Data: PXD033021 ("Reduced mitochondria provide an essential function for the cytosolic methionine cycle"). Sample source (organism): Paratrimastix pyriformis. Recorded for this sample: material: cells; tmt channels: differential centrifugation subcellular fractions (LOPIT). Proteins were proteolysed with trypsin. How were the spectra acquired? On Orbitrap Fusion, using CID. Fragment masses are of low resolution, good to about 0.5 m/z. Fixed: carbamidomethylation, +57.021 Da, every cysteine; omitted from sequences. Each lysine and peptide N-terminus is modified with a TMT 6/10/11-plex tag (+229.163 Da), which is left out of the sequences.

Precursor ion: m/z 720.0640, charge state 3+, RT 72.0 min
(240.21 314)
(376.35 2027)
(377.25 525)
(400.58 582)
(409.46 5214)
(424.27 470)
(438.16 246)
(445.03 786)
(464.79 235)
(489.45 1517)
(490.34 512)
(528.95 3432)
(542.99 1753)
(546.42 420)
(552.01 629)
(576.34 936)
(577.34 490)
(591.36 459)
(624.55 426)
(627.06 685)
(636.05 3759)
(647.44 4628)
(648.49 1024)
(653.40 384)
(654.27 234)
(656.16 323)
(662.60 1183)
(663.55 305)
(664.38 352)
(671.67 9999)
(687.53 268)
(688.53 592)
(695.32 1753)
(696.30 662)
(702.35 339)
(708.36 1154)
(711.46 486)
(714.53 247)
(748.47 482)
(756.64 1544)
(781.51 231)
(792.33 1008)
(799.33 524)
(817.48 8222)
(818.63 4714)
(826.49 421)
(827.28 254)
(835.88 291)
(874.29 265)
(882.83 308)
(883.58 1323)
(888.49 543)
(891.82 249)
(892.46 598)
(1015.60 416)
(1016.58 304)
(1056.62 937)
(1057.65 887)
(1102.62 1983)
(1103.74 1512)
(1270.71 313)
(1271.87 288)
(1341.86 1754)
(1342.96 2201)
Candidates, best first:
  TGSATPPSSSPAAPGSSIK, confident
Mods: only the fixed ones
Calculated monoisotopic mass: 2157.1683 Da
Bonds covered: 10 of 18
Protein: Intraflagellar transport protein 52 (PAPYR_10956, A0ABQ8UAJ7)
Location: 5-23
Protein's organism: Paratrimastix pyriformis
Precursor neutral mass: 2157.170 Da
Peak annotations: 376.35 [y1]; 377.25 [y1 M+1]; 409.46 [y6^2]; 445.03 [y7^2]; 489.45 [y2]; 490.34 [y2 M+1]; 528.95 [y9^2]; 542.99 [b10-18^2]; 546.42 [b4]; 552.01 [b10^2]; 576.34 [y3]; 591.36 [b11-18^2]; 627.06 [b12-18^2]; 636.05 [b12^2]; 647.44 [b5]; 648.49 [b5 M+1]; 662.60 [b13-18^2]; 671.67 [b13^2]; 708.36 [y13^2]; 756.64 [y14^2]; 792.33 [b16^2]; 817.48 [y6]; 818.63 [y6 M+1]; 826.49 [b17-18^2]; 888.49 [y7]; 1015.60 [b9]; 1016.58 [b9 M+1]; 1056.62 [y9]; 1102.62 [b10]; 1103.74 [b10 M+1]; 1270.71 [b12]; 1271.87 [b12 M+1]; 1341.86 [b13]